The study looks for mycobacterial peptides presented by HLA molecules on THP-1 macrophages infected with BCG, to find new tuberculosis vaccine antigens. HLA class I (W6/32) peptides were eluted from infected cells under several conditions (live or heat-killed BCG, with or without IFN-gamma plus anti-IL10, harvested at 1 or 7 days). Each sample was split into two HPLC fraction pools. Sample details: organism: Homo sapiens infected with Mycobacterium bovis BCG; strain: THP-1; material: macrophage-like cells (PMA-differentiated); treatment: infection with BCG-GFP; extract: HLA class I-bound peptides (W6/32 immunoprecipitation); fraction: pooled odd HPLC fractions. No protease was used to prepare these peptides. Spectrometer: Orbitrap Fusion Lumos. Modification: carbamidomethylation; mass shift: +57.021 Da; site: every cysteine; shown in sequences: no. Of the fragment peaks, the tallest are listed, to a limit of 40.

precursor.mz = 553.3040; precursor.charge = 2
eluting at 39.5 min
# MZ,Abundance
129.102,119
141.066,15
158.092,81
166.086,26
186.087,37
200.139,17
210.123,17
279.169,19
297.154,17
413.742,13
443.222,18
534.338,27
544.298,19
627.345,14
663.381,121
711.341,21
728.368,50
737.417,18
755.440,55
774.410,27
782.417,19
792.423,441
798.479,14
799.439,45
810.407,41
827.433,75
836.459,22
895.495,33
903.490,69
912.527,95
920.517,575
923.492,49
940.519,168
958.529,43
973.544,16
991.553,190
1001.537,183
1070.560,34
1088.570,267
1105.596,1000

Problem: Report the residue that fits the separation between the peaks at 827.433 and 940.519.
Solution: With a residue mass of 113.084, leucine or isoleucine (L/I) matches the gap of 113.086.

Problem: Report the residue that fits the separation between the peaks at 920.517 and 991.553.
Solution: Gap 71.036: alanine (A), residue mass 71.037.

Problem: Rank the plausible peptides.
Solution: NAKEERVLF - secure

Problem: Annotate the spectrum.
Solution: 158.092 a2+ | 166.086 y1+ | 186.087 b2+ | 200.139 internal AK | 279.169 y2+ | 297.154 b3-NH3+ | 443.222 b4+ | 534.338 y4+ | 544.298 precursor-H2O++ | 663.381 y5+ | 711.341 b6-NH3+ | 728.368 b6+ | 774.410 y6-H2O+ | 792.423 y6+ | 799.439 a7+ | 810.407 b7-NH3+ | 827.433 b7+ | 903.490 y7-NH3+ | 912.527 a8+ | 920.517 y7+ | 923.492 b8-NH3+ | 940.519 b8+ | 973.544 y8-H2O+ | 991.553 y8+ | 1105.596 precursor+

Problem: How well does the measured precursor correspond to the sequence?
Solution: By calculation the m/z is 553.3037, which means an error of +0.6 ppm.

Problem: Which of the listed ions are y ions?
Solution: y1, y2, y4, y5, y6, y7 and y8.